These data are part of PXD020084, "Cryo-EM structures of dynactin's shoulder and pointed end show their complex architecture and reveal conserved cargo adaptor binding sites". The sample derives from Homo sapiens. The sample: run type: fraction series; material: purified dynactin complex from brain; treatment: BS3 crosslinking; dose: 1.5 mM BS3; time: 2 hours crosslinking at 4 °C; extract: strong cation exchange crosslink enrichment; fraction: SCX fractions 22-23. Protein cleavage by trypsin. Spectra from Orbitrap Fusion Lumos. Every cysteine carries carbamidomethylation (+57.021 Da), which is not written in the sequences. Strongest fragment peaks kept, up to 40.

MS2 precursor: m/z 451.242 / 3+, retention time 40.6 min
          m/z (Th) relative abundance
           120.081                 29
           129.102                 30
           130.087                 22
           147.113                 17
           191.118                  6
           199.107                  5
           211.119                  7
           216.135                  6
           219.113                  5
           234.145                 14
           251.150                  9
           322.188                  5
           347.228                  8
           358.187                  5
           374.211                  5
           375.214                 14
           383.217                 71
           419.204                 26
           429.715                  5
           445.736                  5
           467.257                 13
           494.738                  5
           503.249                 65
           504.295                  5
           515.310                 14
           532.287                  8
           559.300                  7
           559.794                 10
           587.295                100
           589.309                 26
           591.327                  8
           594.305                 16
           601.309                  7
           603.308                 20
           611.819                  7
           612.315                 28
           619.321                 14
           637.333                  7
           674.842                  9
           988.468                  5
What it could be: {"FARPDFRDISK": "near certain, 99%"}
Calculated monoisotopic mass: 1350.7044 Da | Explained intensity: 74% | From protein: PRA1 family protein 3 (ARL6IP5, O75915) | Protein positions: 21-31 | Taxon: Homo sapiens | Order not shown by the fragments: F1-A2, P4-D5, F6-R7
Peak annotations: Imm-F at 120.081 | y1-18 at 129.102 | y1-17 at 130.087 | y1 at 147.113 | a2 at 191.118 | y2-18 at 216.135 | b2 at 219.113 | y2 at 234.145 | y3 at 347.228 | b3-17 at 358.187 | y6-18^2+ at 374.211 | b3 at 375.214 | y6^2+ at 383.217 | internal DFR at 419.204 | b7^2+ at 445.736 | b8-17^2+ at 494.738 | b8^2+ at 503.249 | internal FRDI at 532.287 | a5 at 559.300 | b9^2+ at 559.794 | b5 at 587.295 | b10-18^2+ at 594.305 | b10^2+ at 603.308 | b8-17 at 988.468